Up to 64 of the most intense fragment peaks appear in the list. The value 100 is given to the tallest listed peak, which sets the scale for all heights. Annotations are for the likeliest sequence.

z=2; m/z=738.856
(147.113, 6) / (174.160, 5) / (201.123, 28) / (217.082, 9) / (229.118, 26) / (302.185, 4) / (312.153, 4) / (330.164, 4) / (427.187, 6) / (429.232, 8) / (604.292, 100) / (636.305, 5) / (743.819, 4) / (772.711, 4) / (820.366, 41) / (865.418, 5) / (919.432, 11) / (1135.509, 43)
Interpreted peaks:
* 147.113 = y1+
* 604.292 = y6+
* 820.366 = y8+
* 919.432 = y9+
* 1135.509 = y11+
* 229.118 = b2+
* 429.232 = b4+
* 201.123 = a2+
* 217.082 = internal SE
* 312.153 = internal ISE-H2O
* 330.164 = internal ISE
Proposed peptide: IDISEVTDPEGSSK, 99%
Formula: C61H101N15O27 | Theoretical neutral mass: 1475.6991 Da | Source protein: Transcription termination factor 3, mitochondrial (C50F4.12, Q18746) | Organism: Caenorhabditis elegans

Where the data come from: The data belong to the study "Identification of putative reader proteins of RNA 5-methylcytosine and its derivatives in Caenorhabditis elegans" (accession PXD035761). The sample analysed here came from Caenorhabditis elegans. The digest was prepared with trypsin. Measurements were performed with Q Exactive as the instrument. Fragment peaks have been charge-reduced to 1+ wherever their charge could be determined.